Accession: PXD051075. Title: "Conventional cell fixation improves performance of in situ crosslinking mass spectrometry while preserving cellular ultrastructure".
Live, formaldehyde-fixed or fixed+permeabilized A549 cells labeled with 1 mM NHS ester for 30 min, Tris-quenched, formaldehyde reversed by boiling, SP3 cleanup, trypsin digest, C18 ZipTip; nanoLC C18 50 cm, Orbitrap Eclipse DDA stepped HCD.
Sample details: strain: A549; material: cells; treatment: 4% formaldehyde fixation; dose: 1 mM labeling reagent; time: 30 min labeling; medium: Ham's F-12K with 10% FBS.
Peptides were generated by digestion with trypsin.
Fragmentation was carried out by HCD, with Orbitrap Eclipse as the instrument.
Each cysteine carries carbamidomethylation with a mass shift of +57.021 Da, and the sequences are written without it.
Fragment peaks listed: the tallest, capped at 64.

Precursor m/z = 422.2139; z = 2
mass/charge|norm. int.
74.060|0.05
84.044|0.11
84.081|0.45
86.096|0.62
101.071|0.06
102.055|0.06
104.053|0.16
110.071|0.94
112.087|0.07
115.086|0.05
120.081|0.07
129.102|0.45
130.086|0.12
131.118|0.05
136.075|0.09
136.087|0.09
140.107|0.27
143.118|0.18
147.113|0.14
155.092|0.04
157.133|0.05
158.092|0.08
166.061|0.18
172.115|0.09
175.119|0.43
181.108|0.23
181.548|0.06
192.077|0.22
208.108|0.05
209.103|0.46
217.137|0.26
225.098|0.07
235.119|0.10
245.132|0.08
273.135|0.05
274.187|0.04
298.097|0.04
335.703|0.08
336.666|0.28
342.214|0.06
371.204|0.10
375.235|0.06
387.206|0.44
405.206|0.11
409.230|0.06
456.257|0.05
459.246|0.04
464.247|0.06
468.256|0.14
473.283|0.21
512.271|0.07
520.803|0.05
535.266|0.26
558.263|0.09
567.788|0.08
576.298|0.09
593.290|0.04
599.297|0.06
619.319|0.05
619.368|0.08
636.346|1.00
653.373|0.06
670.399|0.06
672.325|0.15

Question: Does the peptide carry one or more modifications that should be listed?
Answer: Modifications to report: none.

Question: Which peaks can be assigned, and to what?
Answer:
mz,ion
147.113,y1
371.204,y3
468.256,y4
599.297,y5
245.132,b2
129.102,y1-18
130.086,y1-17
217.137,a2
84.081,immonium K-17
86.096,immonium L/I
104.053,immonium M
110.071,immonium H

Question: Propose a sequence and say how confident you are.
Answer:
#1 MLMPHSK (0.95)

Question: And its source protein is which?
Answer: Ribosome biogenesis protein BRX1 homolog (BRIX1, Q8TDN6, Homo sapiens), residues 83 to 89.

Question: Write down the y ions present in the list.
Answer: y1, y3, y4 and y5.

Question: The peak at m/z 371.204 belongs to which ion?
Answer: Peak at m/z 371.204, assigned y3: the last 3 residues (HSK), charge 1+.

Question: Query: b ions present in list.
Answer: b2.